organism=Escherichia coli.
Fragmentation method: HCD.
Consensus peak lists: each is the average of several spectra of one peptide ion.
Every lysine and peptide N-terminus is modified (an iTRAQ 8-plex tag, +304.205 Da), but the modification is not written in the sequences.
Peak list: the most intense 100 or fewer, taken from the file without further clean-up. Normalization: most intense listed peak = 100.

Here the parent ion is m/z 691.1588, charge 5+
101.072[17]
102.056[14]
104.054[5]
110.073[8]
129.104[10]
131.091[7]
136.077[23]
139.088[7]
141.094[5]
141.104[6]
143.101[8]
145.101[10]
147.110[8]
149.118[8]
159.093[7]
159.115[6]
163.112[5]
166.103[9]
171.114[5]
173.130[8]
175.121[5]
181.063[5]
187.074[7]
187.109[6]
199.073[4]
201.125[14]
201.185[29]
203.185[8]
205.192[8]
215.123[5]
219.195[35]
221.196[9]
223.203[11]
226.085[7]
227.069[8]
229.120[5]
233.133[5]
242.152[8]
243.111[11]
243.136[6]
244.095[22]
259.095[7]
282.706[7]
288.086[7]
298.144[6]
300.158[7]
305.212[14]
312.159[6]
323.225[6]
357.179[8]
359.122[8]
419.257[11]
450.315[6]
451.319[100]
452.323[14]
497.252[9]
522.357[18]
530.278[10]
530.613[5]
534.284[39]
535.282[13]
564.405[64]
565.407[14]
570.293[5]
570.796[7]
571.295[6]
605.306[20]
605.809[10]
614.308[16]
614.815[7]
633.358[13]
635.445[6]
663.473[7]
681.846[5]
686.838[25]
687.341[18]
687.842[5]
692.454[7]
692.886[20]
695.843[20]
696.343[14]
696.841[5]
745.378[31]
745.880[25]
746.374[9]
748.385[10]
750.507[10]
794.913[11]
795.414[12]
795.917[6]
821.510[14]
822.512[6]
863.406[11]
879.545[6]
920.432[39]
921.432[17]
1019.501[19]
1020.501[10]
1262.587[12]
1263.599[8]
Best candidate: NDVDDGVQDIQNDVNQLADSLESVLK [99%]
Modified residues: only the fixed ones | Chemical formula: C131[13C]14H239N39[15N]2O55 | Backbone bonds with an ion: 13 of 25 | Stretches of unproven order: Q8-D9, I10-L21
What each peak is:
mz,ion
101.07,imm Q
102.06,imm E
282.71,y2++
288.09,DDG internal
300.16,LAD internal
305.21,cleaved tag
357.18,QDI internal
419.26,b1
451.32,y1
452.32,y1 isotope
534.28,b2
535.28,b2 isotope
564.41,y2
565.41,y2 isotope
633.36,b3
663.47,y3
748.39,b4
750.51,y4
863.41,b5
879.55,y5
920.43,b6
921.43,b6 isotope
1019.50,b7
1020.50,b7 isotope
1262.59,b9
1263.60,b9 isotope